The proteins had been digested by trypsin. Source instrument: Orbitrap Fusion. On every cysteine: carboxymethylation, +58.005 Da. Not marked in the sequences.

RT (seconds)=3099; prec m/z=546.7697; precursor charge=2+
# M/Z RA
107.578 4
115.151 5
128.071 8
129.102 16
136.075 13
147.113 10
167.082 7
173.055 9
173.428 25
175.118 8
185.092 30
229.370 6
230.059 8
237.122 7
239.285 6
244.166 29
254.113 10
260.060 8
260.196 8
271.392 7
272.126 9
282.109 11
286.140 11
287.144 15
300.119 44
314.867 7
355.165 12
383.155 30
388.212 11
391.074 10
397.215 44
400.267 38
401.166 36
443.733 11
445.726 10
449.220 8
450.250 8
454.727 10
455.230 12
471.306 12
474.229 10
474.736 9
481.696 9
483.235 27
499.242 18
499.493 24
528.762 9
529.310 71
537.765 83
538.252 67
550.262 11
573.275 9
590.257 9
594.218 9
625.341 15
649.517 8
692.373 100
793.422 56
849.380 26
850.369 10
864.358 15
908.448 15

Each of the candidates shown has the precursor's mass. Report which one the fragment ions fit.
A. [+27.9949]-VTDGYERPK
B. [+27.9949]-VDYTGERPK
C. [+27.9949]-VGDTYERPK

C, i.e. [+27.9949]-VGDTYERPK.

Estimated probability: 90%
Fragment ions:
147.11  y1
244.17  y2
400.27  y3
529.31  y4
692.37  y5
793.42  y6
397.22  y6²⁺
908.45  y7
454.73  y7²⁺
483.24  y8²⁺
128.07  b1
185.09  b2
300.12  b3
401.17  b4
849.38  b7
129.10  y1-H2O
388.21  y6-H2O²⁺
445.73  y7-H2O²⁺
474.23  y8-H2O²⁺
167.08  b2-H2O
282.11  b3-H2O
383.16  b4-H2O
272.13  a3
537.77  precursor-H2O²⁺
538.25  precursor-NH3²⁺
173.06  internal GD
550.26  internal TYER
136.08  Imm-Y
455.23  y7²⁺+i